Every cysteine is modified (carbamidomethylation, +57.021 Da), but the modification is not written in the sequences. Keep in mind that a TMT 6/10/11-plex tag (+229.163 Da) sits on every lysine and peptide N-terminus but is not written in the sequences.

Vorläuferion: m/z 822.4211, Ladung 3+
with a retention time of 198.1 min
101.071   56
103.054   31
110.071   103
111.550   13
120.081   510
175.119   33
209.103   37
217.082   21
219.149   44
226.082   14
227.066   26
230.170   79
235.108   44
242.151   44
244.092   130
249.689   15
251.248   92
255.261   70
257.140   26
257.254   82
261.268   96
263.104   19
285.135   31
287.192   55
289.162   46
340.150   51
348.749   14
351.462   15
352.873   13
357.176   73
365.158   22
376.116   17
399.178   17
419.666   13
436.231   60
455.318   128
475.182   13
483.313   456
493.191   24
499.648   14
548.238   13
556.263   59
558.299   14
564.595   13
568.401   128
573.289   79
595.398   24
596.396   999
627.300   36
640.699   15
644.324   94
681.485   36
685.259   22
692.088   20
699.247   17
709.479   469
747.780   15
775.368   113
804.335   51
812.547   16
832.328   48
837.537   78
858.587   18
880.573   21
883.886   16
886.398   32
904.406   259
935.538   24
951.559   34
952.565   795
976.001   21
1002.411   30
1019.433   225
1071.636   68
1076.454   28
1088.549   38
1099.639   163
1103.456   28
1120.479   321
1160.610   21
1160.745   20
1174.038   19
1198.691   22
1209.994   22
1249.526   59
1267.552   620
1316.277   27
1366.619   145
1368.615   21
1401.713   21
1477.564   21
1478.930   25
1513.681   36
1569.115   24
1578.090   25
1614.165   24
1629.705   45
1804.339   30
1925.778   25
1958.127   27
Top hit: GPVLLQDFVFTDEMAHFNR, confident
Mods: only the fixed ones
Chemical formula: C110[13C]4H170N27[15N]O31S
Calculated mass: 2464.2412 Da
Intensity explained: 82%
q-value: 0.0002
Measured neutral mass: 2464.241 Da
Residues the ladder does not order: P2-V3
Fragment ions: 596.396 = b4, 952.565 = b7, 1267.552 = y10, 120.081 = Imm-F, 709.479 = b5, 483.313 = b3, 1120.479 = y9, 904.406 = y7, 1019.433 = y8, 1099.639 = b8, 1366.619 = y11, 244.092 = internal QD, 568.401 = a4, 455.318 = a3, 775.368 = y6, 110.071 = Imm-H, 644.324 = y5, 573.289 = y4, 230.170 = whole tag, 837.537 = b6, 357.176 = internal LQD, 1071.636 = a8, 436.231 = y3, 1249.526 = y10-18, 556.263 = y4-17, 101.071 = Imm-Q, 287.192 = b1, 289.162 = y2, 235.108 = internal DF-28, 242.151 = internal LQ, 209.103 = internal AH, 1513.681 = y12, 627.300 = y5-17, 681.485 = a5, 175.119 = y1, 886.398 = y7-18, 285.135 = internal HF, 1002.411 = y8-17, 1103.456 = y9-17, 257.140 = internal HF-28, 935.538 = b7-17, 493.191 = internal FTDE, 1198.691 = b9, 217.082 = internal TD, 263.104 = internal DF, 399.178 = internal HFN, 376.116 = internal DEM

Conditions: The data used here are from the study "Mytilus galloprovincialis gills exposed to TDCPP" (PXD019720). Sample source (organism): Mytilus galloprovincialis. Sample conditions: run type: fraction series; material: gills; mixed conditions: control, solvent control (acetone) and TDCPP 10 µg/L at 7 and 28 days; extract: high pH reversed-phase peptide fraction; fraction: fraction 6. Proteolysis was carried out with trypsin. The mass spectrometer used for acquisition was LTQ Orbitrap Elite.